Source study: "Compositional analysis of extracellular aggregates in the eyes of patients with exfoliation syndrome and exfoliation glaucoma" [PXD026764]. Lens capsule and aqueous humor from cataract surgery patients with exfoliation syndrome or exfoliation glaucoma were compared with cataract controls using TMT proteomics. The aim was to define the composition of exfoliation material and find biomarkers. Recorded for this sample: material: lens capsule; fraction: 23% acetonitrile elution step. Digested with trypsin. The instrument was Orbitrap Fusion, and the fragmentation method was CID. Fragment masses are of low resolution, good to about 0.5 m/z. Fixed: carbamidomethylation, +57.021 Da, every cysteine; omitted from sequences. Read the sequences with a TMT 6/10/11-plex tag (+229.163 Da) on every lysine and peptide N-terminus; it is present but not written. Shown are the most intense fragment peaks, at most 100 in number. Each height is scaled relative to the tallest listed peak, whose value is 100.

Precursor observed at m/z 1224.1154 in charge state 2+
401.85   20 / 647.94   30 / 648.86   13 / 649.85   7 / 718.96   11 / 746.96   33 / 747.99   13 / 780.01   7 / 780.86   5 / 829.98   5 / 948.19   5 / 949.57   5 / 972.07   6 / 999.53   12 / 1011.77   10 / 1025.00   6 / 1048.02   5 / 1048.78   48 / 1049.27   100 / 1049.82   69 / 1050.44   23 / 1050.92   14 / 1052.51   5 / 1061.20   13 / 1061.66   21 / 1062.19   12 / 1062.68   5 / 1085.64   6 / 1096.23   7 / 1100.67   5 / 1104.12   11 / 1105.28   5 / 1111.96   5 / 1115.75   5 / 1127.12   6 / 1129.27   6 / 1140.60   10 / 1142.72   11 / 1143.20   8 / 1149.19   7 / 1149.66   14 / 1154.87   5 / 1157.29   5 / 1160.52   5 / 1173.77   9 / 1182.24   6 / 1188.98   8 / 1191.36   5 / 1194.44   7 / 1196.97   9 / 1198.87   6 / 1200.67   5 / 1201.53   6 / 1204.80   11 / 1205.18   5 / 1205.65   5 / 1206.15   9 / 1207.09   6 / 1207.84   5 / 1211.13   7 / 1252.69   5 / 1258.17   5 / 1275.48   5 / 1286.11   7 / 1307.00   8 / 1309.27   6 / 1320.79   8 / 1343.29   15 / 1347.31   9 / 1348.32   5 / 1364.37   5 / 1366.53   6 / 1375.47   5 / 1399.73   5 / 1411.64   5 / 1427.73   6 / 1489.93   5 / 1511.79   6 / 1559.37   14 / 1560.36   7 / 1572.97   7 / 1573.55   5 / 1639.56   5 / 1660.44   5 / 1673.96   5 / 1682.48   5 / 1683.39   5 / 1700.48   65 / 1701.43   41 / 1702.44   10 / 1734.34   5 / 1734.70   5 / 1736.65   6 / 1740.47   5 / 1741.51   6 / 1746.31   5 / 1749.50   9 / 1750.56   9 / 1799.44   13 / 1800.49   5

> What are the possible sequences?
GDVFVPMESRPDVVLQGNQM
Reliability: 0.99

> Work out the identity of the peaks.
401.85 b2, 647.94 b4, 648.86 b4 isotope, 718.96 a5, 746.96 b5, 747.99 b5 isotope, 1104.12 b8, 1105.28 b8 isotope, 1191.36 b9, 1343.29 y12, 1347.31 b10, 1348.32 b10 isotope, 1559.37 b12, 1560.36 b12 isotope, 1682.48 y15-H2O, 1700.48 y15, 1701.43 y15 isotope, 1740.47 b14-NH3, 1741.51 b14-NH3 isotope, 1799.44 y16, 1800.49 y16 isotope

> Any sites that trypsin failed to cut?
Count: 0.

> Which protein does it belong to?
Laminin subunit alpha-5 (LAMA5, O15230), residues 1723 to 1742.